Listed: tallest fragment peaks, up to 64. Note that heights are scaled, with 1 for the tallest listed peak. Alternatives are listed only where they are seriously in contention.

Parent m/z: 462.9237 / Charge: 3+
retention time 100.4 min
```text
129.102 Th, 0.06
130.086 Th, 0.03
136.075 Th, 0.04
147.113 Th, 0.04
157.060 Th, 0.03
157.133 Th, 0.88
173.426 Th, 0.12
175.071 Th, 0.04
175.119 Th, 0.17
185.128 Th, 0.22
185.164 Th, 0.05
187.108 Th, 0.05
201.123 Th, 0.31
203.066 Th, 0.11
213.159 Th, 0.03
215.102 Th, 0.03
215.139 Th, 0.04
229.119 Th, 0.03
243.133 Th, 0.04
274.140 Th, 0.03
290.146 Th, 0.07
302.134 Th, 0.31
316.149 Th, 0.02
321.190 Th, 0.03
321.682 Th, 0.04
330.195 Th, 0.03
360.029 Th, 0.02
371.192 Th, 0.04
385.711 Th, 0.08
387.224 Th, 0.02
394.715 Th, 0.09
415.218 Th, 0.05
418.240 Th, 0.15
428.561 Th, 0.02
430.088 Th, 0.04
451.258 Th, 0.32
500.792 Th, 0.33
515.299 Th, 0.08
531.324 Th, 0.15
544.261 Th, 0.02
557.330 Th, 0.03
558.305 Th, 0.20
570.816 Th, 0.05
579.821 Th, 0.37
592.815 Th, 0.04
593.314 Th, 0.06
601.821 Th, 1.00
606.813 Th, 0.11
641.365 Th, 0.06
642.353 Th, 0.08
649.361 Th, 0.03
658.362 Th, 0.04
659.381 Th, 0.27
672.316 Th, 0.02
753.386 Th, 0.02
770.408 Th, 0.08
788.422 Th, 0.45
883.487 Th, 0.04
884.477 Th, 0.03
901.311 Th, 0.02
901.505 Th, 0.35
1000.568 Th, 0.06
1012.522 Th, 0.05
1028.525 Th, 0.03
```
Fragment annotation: y1 +R 175.119 | y2 +D 290.146 | y3 +K 418.240 | y4 +I 531.324 | y5 +Q 659.381 | y5²⁺ 330.195 | y6 +E 788.422 | y6²⁺ 394.715 | y7 +L 901.505 | y7²⁺ 451.258 | y8 +V 1000.568 | y8²⁺ 500.792 | y9²⁺ +D 558.305 | y10²⁺ +S 601.821 | y11²⁺ +L 658.362 | b2 +AL 185.128 | y5-H2O 641.365 | y5-NH3 642.353 | y5-H2O²⁺ 321.190 | y5-NH3²⁺ 321.682 | y6-H2O 770.408 | y6-H2O²⁺ 385.711 | y7-NH3 884.477 | y10-H2O²⁺ 592.815 | y11-H2O²⁺ 649.361 | a2 157.133 | SD-CO internal 175.071 | VL-CO internal 185.164 | DV-CO internal 187.108 | LS internal 201.123 | SD internal 203.066 | VL internal 213.159 | DV internal 215.102 | LE-CO internal 215.139 | LE internal 243.133 | SDV internal 302.134 | LSD internal 316.149 | LEQ internal 371.192 | LSDV internal 415.218 | y10-H2O²⁺ iso1 593.314
Proposed sequence: ALSDVLEQIKDR
ID confidence: high
Monoisotopic mass: 1385.7514 Da
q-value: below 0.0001
Measured neutral mass: 1385.749 Da
Order not fixed by the main ion series: none

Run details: Sample details: material: cell lysate; treatment: vehicle (DMSO); time: 4 h. For digestion, trypsin was used. The data come from Orbitrap Fusion.